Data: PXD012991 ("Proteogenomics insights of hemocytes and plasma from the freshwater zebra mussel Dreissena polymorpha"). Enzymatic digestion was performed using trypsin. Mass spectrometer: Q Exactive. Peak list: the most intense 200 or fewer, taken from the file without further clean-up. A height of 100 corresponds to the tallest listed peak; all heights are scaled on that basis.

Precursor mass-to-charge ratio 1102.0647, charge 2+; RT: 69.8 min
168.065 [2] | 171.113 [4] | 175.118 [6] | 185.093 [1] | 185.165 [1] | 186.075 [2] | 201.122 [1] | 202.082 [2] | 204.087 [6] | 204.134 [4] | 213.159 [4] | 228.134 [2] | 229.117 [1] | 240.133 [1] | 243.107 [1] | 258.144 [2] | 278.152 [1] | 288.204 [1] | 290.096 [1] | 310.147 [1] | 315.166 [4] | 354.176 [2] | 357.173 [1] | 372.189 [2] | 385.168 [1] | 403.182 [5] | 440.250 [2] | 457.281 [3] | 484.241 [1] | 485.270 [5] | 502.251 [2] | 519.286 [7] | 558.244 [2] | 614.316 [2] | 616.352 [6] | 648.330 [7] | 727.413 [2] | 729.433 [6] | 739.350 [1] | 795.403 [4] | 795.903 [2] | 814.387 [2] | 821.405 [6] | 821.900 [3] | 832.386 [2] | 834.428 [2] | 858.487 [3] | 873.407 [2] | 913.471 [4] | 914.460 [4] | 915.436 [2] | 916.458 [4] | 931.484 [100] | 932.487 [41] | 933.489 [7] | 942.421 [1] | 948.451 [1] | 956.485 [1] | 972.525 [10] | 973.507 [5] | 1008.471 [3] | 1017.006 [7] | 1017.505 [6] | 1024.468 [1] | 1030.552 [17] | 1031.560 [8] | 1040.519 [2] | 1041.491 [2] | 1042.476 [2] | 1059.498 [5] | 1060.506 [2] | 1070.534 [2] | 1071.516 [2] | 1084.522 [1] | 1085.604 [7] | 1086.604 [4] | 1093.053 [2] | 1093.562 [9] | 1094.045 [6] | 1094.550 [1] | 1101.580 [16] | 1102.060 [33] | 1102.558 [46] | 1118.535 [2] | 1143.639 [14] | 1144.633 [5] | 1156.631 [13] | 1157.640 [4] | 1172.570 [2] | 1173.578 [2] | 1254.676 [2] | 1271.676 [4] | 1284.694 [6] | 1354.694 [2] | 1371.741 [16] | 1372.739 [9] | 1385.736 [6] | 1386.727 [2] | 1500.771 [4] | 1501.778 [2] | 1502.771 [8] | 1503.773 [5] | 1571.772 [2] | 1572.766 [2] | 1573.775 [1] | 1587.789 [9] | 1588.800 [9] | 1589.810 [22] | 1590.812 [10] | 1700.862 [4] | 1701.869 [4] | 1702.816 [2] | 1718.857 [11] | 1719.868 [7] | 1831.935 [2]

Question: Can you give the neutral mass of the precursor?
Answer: Subtract 1.00728 from the m/z and multiply the result by 2: 2202.115 Da.

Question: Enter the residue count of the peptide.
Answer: 20 amino acid residues.

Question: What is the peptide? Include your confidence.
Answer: AVSNLESMSQALNELRQQGK
Match probability: 99%

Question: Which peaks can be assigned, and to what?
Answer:
b2	171.113
int(SN)	202.082
y2	204.134
int(NL)	228.134
b3-18	240.133
b3	258.144
y3-17	315.166
b4-18	354.176
b4	372.189
b5	485.270
b6	614.316
y5	616.352
y6	729.433
y14^2	795.403
y14^2 M+1	795.903
b8-18	814.387
b8	832.386
y7	858.487
y16^2	916.458
y8	972.525
y17^2	973.507
y18^2	1017.006
y18^2 M+1	1017.505
y9	1085.604
y9 M+1	1086.604
p-18^2	1093.053
p-17^2	1093.562
p^2	1102.060
p^2 M+1	1102.558
b11	1118.535
y10	1156.631
y10 M+1	1157.640
y11	1284.694
y12-17	1354.694
y12	1371.741
y12 M+1	1372.739
y13	1502.771
y13 M+1	1503.773
y14-18	1571.772
y14-17	1572.766
y14-17 M+1	1573.775
b15	1587.789
b15 M+1	1588.800
y14	1589.810
y14 M+1	1590.812
y15-18	1700.862
y15-18 M+1	1701.869
y15	1718.857
y15 M+1	1719.868
y16	1831.935
Likely co-fragmented peptide: VLSSDLSDNQLVPSVEGSSIR/2 at m/z 1101.57, with y1 175.118, b2 213.159, y2 288.204, b5 502.251, y5 519.286, y6 648.330, y8 834.428, y9 931.484, y10 1030.552, b10 1059.498, y11 1143.639, y13 1385.736, y14 1500.771